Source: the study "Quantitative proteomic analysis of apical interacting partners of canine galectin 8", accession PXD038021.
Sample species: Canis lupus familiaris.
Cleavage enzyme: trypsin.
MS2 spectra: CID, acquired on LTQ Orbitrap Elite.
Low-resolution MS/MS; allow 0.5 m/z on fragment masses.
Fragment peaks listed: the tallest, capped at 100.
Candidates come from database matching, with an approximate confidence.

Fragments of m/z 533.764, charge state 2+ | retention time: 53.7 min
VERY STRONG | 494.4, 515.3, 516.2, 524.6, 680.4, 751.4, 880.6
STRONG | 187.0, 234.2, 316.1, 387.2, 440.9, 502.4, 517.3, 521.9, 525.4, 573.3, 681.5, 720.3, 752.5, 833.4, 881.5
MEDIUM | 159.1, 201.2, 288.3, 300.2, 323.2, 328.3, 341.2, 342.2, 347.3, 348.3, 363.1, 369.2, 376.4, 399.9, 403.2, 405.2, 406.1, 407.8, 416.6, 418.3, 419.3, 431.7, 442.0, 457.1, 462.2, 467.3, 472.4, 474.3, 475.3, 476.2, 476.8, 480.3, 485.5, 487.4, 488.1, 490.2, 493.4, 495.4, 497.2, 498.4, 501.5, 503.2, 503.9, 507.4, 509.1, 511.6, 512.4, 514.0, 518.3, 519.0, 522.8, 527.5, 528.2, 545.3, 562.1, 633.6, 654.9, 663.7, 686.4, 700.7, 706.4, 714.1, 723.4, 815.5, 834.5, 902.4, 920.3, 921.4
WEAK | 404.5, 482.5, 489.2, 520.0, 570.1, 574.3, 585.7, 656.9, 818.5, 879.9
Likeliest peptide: DAEAWFLSK [0.99]
Modified residues: none | Theoretical neutral mass: 1065.5131 Da | Explained intensity: 53% | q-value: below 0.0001 | Precursor neutral mass: 1065.513 Da | Order not fixed by the main ion series: D1-A2
Ion assignments: 234.2 [y2]; 347.3 [y3]; 494.4 [y4]; 680.4 [y5]; 751.4 [y6]; 880.6 [y7]; 440.9 [y7 2+]; 187.0 [b2]; 316.1 [b3]; 387.2 [b4]; 573.3 [b5]; 720.3 [b6]; 833.4 [b7]; 920.3 [b8]; 369.2 [b4-H2O]; 815.5 [b7-H2O]; 902.4 [b8-H2O]; 545.3 [a5]; 524.6 [p-H2O 2+]; 495.4 [y4 isotope]; 574.3 [b5 isotope]; 681.5 [y5 isotope]; 752.5 [y6 isotope]; 834.5 [b7 isotope]; 881.5 [y7 isotope]; 921.4 [b8 isotope]